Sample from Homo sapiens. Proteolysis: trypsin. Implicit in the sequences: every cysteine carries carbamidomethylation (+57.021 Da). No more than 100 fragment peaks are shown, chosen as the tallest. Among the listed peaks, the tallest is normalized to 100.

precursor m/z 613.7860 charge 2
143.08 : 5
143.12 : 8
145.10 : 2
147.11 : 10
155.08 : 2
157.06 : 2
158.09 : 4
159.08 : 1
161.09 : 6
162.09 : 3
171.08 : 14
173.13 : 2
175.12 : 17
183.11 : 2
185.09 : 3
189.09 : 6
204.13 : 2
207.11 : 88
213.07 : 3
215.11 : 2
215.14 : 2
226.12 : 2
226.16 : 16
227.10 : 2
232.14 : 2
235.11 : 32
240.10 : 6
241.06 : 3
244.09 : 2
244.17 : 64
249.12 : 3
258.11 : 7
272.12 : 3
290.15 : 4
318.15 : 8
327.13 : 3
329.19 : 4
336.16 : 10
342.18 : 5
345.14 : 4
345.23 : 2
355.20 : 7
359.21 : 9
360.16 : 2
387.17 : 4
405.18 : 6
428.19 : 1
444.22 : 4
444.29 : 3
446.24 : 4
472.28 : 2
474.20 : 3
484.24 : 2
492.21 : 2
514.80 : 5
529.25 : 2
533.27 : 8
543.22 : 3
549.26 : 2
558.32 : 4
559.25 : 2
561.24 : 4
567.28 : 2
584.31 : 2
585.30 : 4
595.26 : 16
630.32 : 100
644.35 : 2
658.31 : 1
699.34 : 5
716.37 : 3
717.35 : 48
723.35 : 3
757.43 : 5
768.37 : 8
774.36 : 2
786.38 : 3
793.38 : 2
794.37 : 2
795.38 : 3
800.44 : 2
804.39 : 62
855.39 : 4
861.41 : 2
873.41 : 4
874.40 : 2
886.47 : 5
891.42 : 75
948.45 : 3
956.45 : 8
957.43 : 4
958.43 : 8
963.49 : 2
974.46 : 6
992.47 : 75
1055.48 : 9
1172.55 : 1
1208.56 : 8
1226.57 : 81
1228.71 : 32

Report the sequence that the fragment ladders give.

Given a precursor m/z of 613.7860 and a charge of 2+, the neutral mass equals 1225.557 Da.

y ions, from the C-terminus, starting at water plus a proton (19.018):
y1 175.12: +156.10 = R
y3 359.21: +184.09 = a gap (could be P + S, in either order)
y4 446.24: +87.03 = S
y5 533.27: +87.03 = S
y6 630.32: +97.05 = P
y7 717.35: +87.03 = S
y8 804.39: +87.04 = S
y9 891.42: +87.03 = S
y10 992.47: +101.05 = T
Spacing between the final y ion and MH+: 234.09 = a gap (could be A + Y, or F + S, or H + P, in either order)

b series, read from the N-terminus, starting from a proton (1.007):
b2 235.11: +234.10 = a gap (could be A + Y, or F + S, or H + P, in either order)
b3 336.16: +101.05 = T

From these steps alone: <234.10>TSSSPSS<184.09>R.

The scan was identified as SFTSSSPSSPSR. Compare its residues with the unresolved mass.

234.10 = SF (calculated 234.100)
184.09 = PS (calculated 184.085)
Total: 1225.557 Da calculated, 1225.557 Da from the precursor.

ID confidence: confident
Explained peaks: y_6 = 630.32 | a_2 = 207.11 | precursor = 1226.57 | y_9 = 891.42 | y_10 = 992.47 | y_8 = 804.39 | y_7 = 717.35 | b_2 = 235.11 | y_1 = 175.12 | internal TS-H2O = 171.08 | b_3 = 336.16 | y_3 = 359.21 | y_5 = 533.27 | b_3-H2O = 318.15 | y_10-H2O = 974.46 | b_4-H2O = 405.18 | internal TS = 189.09 | internal TS-CO = 161.09 | y_7-H2O = 699.34 | y_3-NH3 = 342.18 | y_1-NH3 = 158.09 | y_4 = 446.24 | y_9-H2O = 873.41 | internal SP = 185.09 | internal FT = 249.12 | y_8-H2O = 786.38 | internal SSP = 272.12 | b_5-H2O = 492.21 | y_9-NH3 = 874.40